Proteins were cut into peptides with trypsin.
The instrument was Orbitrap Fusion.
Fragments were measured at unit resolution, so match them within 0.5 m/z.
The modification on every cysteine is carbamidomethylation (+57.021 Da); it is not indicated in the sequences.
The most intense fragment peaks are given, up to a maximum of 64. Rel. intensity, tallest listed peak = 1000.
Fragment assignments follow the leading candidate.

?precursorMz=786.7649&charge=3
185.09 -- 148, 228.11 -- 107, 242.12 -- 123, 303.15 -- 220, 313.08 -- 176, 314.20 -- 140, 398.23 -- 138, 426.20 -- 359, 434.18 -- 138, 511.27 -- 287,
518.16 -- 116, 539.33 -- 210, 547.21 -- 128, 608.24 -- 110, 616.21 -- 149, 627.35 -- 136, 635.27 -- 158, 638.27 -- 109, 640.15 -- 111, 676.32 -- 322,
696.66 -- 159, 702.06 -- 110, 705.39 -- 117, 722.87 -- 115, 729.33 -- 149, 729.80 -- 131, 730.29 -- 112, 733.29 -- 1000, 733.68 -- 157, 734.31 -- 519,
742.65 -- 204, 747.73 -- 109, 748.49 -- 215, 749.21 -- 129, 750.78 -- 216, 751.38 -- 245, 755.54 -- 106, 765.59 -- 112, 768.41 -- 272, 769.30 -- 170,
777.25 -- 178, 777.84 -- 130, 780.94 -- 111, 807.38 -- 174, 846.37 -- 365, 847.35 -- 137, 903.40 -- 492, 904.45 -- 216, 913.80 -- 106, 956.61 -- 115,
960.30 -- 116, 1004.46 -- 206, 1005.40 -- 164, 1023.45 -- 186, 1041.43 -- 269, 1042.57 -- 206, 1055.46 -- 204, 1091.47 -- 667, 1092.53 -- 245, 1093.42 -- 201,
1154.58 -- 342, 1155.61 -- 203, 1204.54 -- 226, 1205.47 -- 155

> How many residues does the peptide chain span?
Length: 24 residues.

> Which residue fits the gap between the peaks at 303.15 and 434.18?
Difference 131.03, in line with methionine (M) (residue mass 131.04).

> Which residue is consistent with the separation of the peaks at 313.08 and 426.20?
It works out to 113.12, which fits leucine or isoleucine (L/I) (residue mass 113.08).

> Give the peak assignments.
185.09 -> b2, 228.11 -> a3 or y2-H2O, 303.15 -> y3, 313.08 -> b4, 398.23 -> a5, 426.20 -> b5, 434.18 -> y4, 511.27 -> a6, 539.33 -> b6, 547.21 -> y5, 676.32 -> y6, 733.29 -> y7, 780.94 -> parent-H2O+++, 846.37 -> y8, 847.35 -> y8 isotope, 903.40 -> y9, 904.45 -> y9 isotope, 1004.46 -> y10, 1005.40 -> y10 isotope, 1023.45 -> y20++ or b11-H2O, 1041.43 -> b11, 1042.57 -> b11 isotope, 1091.47 -> y11, 1154.58 -> b12, 1155.61 -> b12 isotope, 1204.54 -> y12, 1205.47 -> y12 isotope

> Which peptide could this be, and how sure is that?
ALAGLLSGETQIISTGLGELMGAR, probability 0.99

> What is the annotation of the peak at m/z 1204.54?
m/z 1204.54 = y12; the last 12 residues (ISTGLGELMGAR), charge 1+.

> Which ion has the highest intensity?
The ion y7 accounts for m/z 733.29: the last 7 residues (GELMGAR), charge 1+.

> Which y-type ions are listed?
y3, y4, y5, y6, y7, y8, y9, y10, y11 and y12.

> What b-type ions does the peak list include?
b2, b4, b5, b6, b11 and b12.